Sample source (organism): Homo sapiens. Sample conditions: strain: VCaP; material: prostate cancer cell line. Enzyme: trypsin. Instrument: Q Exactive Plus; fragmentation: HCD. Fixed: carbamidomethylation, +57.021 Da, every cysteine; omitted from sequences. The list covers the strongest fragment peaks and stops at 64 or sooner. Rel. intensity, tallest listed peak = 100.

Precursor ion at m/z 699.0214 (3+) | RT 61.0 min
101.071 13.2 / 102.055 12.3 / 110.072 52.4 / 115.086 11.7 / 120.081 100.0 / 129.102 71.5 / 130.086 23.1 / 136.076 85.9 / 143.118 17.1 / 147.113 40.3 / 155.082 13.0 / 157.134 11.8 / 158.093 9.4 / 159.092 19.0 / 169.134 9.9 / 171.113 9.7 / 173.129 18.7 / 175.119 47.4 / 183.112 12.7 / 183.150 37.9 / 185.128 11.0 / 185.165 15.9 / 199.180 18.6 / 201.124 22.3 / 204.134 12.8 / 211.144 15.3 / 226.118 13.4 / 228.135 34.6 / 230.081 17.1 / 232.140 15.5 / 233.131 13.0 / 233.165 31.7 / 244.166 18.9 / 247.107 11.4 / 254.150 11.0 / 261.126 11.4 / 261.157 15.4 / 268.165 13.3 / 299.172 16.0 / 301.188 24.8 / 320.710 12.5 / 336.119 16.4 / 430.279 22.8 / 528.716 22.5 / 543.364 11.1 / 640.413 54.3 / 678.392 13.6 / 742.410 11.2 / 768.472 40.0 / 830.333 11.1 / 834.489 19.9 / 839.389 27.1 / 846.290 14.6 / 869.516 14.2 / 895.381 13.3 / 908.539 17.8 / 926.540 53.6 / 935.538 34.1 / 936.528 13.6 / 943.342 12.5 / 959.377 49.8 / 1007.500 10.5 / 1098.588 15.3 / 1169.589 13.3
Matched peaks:
102.055 E immonium
110.072 H immonium
158.093 y1-NH3
173.129 a2
175.119 y1
183.112 b2-H2O
201.124 b2
226.118 internal-AGP
268.165 internal-PLG
320.710 y6++
430.279 y4
528.716 b9++
543.364 y5
640.413 y6
768.472 y8
830.333 b7
869.516 y9
895.381 b8-CH4SO
908.539 y10-H2O
926.540 y10
959.377 b8
Sequence: ISM(ox)SHEEEPLGTAGPLALAR
Est. probability: 99%
Mods: oxidation on M3; Formula: C89H147N25O31S; Mass error: +0.4 ppm; Bonds covered: 11 of 19; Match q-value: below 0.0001; Protein match: Mannose-1-phosphate guanylyltransferase catalytic subunit beta (GMPPB, Q9Y5P6); Location: 75-94